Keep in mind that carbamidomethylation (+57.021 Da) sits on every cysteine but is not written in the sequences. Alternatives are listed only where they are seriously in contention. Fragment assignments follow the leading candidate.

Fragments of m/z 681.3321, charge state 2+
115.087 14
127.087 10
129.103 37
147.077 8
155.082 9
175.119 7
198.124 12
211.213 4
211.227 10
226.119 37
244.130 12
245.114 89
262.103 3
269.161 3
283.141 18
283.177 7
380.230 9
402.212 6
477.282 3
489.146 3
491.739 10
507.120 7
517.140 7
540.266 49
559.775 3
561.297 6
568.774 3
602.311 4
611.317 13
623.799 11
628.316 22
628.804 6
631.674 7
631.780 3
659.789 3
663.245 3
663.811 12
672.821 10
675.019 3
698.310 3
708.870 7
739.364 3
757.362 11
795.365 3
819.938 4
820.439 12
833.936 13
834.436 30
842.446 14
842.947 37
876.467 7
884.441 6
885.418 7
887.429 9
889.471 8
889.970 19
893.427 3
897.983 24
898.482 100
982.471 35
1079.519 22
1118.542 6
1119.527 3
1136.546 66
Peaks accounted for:
- 147.077: y1 +Q
- 244.130: y2 +P
- 628.316: y6
- 757.362: y7 +Q(+0.98)
- 885.418: y8 +Q
- 982.471: y9 +P
- 491.739: y9²⁺
- 1079.519: y10 +P
- 540.266: y10²⁺
- 1136.546: y11 +G
- 568.774: y11²⁺
- 226.119: b2 +PQ
- 283.141: b3 +G
- 1118.542: b11
- 559.775: b11²⁺
- 1119.527: y11-NH3
- 198.124: a2
- 672.821: prec-NH3²⁺
Best candidate: PQGPPQQ(+0.98)GGNRPQ [95%]
Modified residues: deamidation on Q7
Molecular formula: C56H88N20O20
Calculated monoisotopic mass: 1360.6484 Da
Precursor error: +0.9 ppm
Explained intensity: 36%
Bond coverage: 8 of 12
Protein: Basic salivary proline-rich protein 1 (PRB1, P04280)
Protein positions: 240-252
Order taken from the database: P1-Q2, G8-R11

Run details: Material from Homo sapiens was analysed. Experimental condition: material: stimulated saliva; extract: LysC and trypsin digest; method: nano-LC C18 reversed phase, Q Exactive HF, top12 DDA HCD. Fragmentation by HCD.